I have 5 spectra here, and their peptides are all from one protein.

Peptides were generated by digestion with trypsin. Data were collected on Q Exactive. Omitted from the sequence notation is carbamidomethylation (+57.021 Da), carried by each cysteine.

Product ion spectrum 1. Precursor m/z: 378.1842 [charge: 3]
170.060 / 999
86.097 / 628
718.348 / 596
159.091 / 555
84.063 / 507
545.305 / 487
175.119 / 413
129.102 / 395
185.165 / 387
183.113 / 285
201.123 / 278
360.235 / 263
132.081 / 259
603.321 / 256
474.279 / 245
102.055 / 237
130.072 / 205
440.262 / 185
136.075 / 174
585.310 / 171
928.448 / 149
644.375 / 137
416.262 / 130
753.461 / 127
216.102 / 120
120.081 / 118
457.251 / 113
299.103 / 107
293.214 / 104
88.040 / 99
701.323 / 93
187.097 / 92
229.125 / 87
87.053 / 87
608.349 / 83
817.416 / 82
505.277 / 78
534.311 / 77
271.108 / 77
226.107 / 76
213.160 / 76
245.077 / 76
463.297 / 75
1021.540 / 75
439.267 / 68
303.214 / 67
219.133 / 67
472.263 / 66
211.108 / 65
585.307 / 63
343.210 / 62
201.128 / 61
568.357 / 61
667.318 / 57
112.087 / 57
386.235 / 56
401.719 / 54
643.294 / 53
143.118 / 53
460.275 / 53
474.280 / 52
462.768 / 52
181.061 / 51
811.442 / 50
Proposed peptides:
1. WEVDENGKR (confidence 99%)
Peaks accounted for:
- y1, 175.12
- y2, 303.21
- y3, 360.24
- y4, 474.28
- y5, 603.32
- y6, 718.35
- y7, 817.42
- y3-NH3, 343.21
- y4-NH3, 457.25
- y5-H2O, 585.31
- y6-NH3, 701.32
- y8-H2O, 928.45
- imm D, 88.04
- imm E, 102.06
- imm R-NH3, 112.09
- imm W, 159.09

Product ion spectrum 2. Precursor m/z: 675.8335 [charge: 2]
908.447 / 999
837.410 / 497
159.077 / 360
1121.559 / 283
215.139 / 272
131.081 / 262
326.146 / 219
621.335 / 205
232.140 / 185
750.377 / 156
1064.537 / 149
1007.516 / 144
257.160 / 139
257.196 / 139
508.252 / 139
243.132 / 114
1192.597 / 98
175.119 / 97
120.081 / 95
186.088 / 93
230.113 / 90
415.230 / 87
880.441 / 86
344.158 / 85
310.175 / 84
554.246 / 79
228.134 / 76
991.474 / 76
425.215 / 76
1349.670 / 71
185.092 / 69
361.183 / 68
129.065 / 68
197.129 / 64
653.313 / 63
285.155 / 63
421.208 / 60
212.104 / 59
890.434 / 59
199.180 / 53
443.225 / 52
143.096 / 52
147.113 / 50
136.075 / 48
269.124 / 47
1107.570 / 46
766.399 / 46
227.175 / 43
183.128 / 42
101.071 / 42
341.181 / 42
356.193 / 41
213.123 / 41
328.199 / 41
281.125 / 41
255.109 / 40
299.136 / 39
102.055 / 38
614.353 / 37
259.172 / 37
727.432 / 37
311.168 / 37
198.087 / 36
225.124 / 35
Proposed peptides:
1. SAAGGVASELFEGR (confidence 99%)
Peaks accounted for:
- y1, 175.12
- y2, 232.14
- y3, 361.18
- y4, 508.25
- y5, 621.34
- y6, 750.38
- y7, 837.41
- y8, 908.45
- y9, 1007.52
- y10, 1064.54
- y11, 1121.56
- y12, 1192.60
- b2, 159.08
- b3, 230.11
- b5, 344.16
- b6, 443.23
- y8-H2O, 890.43
- b3-H2O, 212.10
- b4-H2O, 269.12
- b5-H2O, 326.15
- b6-H2O, 425.22
- a2, 131.08
- a6, 415.23
- int(AG-CO), 101.07
- int(AG), 129.07
- int(AGG), 186.09
- int(EL-CO), 215.14
- int(EL-H2O), 225.12
- int(GVA), 228.13
- int(EL), 243.13
- int(AGGV), 285.16
- imm E, 102.06
- imm F, 120.08

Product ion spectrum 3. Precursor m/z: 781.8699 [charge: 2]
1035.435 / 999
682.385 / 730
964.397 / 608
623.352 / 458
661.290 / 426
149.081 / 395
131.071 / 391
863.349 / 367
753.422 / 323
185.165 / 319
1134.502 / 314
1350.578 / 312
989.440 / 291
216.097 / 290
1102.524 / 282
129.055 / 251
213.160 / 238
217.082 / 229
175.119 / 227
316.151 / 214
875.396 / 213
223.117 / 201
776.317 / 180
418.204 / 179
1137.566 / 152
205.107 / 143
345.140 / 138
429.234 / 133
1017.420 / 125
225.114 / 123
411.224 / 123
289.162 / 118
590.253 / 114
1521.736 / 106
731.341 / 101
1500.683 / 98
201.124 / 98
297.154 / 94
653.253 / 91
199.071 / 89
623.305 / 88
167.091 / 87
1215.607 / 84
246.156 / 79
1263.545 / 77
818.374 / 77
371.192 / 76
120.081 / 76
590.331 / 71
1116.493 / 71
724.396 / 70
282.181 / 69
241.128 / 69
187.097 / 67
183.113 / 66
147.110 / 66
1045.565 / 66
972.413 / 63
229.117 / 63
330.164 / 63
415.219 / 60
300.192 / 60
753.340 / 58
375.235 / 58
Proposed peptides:
1. VLSEVATSDAGDENR (confidence 99%)
Peaks accounted for:
- y1, 175.12
- y2, 289.16
- y3, 418.20
- y5, 590.25
- y6, 661.29
- y7, 776.32
- y8, 863.35
- y9, 964.40
- y10, 1035.44
- y11, 1134.50
- y12, 1263.55
- y13, 1350.58
- b2, 213.16
- b3, 300.19
- b4, 429.23
- y10-H2O, 1017.42
- y11-H2O, 1116.49
- b3-H2O, 282.18
- b4-H2O, 411.22
- a2, 185.17
- int(LS-H2O), 183.11
- int(SE-H2O), 199.07
- int(LS), 201.12
- int(SE), 217.08
- int(EV), 229.12
- int(SEV), 316.15
- int(LSE), 330.16

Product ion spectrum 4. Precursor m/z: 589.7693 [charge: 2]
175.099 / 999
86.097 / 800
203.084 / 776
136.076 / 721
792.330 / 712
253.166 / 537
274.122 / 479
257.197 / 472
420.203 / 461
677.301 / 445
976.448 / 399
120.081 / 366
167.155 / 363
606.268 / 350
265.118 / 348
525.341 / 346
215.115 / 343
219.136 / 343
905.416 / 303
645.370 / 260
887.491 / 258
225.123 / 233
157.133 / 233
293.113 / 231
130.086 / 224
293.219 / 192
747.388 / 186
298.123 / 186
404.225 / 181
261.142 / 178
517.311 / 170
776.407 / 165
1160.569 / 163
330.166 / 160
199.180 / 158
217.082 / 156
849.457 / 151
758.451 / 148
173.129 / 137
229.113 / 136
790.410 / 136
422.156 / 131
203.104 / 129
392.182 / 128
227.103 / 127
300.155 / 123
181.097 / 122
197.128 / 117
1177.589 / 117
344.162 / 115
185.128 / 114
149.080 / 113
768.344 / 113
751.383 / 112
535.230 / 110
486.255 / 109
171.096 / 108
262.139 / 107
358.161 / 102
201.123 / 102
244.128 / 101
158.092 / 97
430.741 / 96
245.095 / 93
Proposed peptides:
1. AMALDAADMGGR (confidence 99%)
Peaks accounted for:
- y4, 420.20
- y5, 535.23
- y6, 606.27
- y7, 677.30
- y8, 792.33
- y9, 905.42
- y10, 976.45
- b2, 203.08
- b3, 274.12
- y1-NH3, 158.09
- y2-NH3, 215.12
- int(ALD), 300.16
- imm L/I, 86.10

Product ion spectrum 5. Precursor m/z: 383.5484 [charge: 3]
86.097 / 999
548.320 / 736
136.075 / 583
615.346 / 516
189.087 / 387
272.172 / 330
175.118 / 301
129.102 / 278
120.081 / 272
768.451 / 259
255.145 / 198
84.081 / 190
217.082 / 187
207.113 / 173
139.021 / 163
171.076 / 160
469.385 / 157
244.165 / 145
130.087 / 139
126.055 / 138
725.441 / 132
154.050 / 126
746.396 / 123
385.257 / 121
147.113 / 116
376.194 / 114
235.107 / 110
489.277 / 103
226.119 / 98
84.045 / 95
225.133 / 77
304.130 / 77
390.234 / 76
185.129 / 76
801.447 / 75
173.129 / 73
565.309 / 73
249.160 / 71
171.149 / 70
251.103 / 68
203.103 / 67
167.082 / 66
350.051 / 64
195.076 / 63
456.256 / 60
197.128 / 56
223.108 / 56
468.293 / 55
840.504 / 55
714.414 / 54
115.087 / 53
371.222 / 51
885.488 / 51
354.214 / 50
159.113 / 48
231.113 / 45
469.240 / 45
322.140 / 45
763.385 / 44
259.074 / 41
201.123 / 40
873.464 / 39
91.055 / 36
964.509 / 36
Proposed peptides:
1. IAYSVPQKDK (confidence 99%)
Peaks accounted for:
- y1, 147.11
- y3, 390.23
- y5, 615.35
- y6, 714.41
- y7, 801.45
- y8, 964.51
- b2, 185.13
- y1-H2O, 129.10
- y1-NH3, 130.09
- int(AYS-H2O), 304.13
- int(AYS), 322.14
- int(PQK), 354.21
- int(PQKD), 469.24
- imm Q-NH3, 84.05
- imm K-NH3, 84.08
- imm L/I, 86.10
- imm Y, 136.08

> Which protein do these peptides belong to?
Uncharacterized protein (LOC112291648, A0A2K1JG18, Physcomitrium patens).

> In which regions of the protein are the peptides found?
SAAGGVASELFEGR (126-139), WEVDENGKR (154-162), VLSEVATSDAGDENR (201-215), AMALDAADMGGR (327-338), IAYSVPQKDK (440-449).

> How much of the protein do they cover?
60 of 483 residues, which is 12%.